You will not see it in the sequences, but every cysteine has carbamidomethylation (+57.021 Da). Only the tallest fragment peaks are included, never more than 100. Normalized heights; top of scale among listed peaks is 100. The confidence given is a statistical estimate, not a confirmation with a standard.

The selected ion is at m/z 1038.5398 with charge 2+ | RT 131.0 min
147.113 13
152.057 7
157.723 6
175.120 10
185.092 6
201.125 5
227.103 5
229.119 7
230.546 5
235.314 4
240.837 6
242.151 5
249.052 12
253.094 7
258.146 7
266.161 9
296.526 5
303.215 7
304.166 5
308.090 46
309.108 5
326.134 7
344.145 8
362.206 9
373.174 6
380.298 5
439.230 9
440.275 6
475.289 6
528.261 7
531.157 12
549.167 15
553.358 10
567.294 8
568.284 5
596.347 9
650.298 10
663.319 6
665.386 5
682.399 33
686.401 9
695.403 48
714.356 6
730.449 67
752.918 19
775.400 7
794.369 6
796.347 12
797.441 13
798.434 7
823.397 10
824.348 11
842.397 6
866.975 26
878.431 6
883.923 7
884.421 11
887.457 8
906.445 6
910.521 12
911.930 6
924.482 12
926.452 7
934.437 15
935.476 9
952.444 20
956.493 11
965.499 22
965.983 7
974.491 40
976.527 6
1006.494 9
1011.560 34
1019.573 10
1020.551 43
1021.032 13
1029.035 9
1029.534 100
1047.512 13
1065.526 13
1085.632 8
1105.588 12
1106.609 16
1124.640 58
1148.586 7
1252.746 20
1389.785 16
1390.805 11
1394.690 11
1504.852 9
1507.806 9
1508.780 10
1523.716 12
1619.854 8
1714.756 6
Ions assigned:
* 147.11 = y1
* 303.22 = y2
* 440.28 = y3
* 553.36 = y4
* 682.40 = y5
* 797.44 = y6
* 910.52 = y7
* 1011.56 = y8
* 1124.64 = y9
* 1252.75 = y10
* 1389.79 = y11
* 695.40 = y11 2+
* 1504.85 = y12
* 752.92 = y12 2+
* 1619.85 = y13
* 866.98 = y14 2+
* 924.48 = y15 2+
* 229.12 = b2
* 344.15 = b3
* 824.35 = b7
* 952.44 = b8
* 1065.53 = b9
* 1394.69 = b12
* 1523.72 = b13
* 965.50 = b16 2+
* 665.39 = y5-NH3
* 686.40 = y11-H2O 2+
* 326.13 = b3-H2O
* 934.44 = b8-H2O
* 1047.51 = b9-H2O
* 878.43 = b15-H2O 2+
* 956.49 = b16-H2O 2+
* 201.13 = a2
* 796.35 = a7
* 1029.53 = parent-H2O 2+
* 253.09 = internal-DH
* 266.16 = internal-HK
Rank 1: EVDLDDHKLTLDELHRK, 99%
Mods: none
Chemical formula: C89H146N26O31
Calculated mass: 2075.0647 Da
Matched intensity: 51%
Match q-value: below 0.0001
Taxon: Danio rerio
Neutral mass: 2075.065 Da
Order taken from the database: E1-V2

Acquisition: The material is from Danio rerio. TCA precipitation, PreOmics iST tryptic digestion, C18 nanoLC (180 min gradient), Q Exactive Plus DDA top10 positive mode, label-free spectral counts. Experimental condition: material: whole brain homogenate. Enzyme used for proteolysis: trypsin.